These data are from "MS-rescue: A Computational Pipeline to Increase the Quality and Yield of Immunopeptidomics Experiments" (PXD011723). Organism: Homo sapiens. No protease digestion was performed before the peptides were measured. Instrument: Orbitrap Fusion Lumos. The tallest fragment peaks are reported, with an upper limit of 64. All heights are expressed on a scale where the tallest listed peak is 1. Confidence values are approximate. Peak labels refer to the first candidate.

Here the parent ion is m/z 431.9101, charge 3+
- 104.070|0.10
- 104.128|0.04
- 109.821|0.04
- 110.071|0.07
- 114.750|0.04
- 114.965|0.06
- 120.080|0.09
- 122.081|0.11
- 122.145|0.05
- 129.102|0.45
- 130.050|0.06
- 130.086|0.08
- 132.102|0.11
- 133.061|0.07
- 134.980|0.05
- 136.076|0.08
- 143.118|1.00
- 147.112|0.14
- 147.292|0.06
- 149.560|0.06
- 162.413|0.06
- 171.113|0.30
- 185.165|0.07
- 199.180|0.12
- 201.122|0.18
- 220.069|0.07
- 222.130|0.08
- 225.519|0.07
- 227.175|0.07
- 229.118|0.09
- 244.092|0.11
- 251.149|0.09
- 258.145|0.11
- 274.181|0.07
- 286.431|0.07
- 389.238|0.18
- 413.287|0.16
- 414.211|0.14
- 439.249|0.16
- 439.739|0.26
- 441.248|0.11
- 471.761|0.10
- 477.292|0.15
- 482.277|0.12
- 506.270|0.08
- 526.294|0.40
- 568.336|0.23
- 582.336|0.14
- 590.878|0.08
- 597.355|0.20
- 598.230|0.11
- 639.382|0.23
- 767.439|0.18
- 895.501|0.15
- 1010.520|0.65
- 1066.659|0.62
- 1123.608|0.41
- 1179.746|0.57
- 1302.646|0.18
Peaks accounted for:
m/z 143.12: a2
m/z 1010.52: y8
m/z 129.10: y1-H2O
m/z 1123.61: y9
m/z 526.29: y4
m/z 171.11: b2
m/z 439.74: y7-NH3(2+)
m/z 639.38: y5
m/z 767.44: y6
m/z 389.24: y3
m/z 201.12: int. LD-CO
m/z 439.25: y7-H2O(2+)
m/z 895.50: y7
m/z 147.11: y1
m/z 258.15: y2-H2O
m/z 244.09: int. DQ
m/z 251.15: int. IH
m/z 229.12: int. LD
m/z 130.09: y1-NH3
m/z 110.07: immonium H
Suggested sequence: AVLDQQIHLEK - secure
Modifications: none
Calculated mass: 1292.7089 Da
Precursor mass error: -0.3 ppm
Backbone bonds with an ion: 8 of 10
Protein match: Tubulin epsilon and delta complex protein 2 (TEDC2, Q7L2K0)
Residues: 375-385
Observed mass: 1292.708 Da
Residues whose order the peaks leave open: A1-V2, L9-E10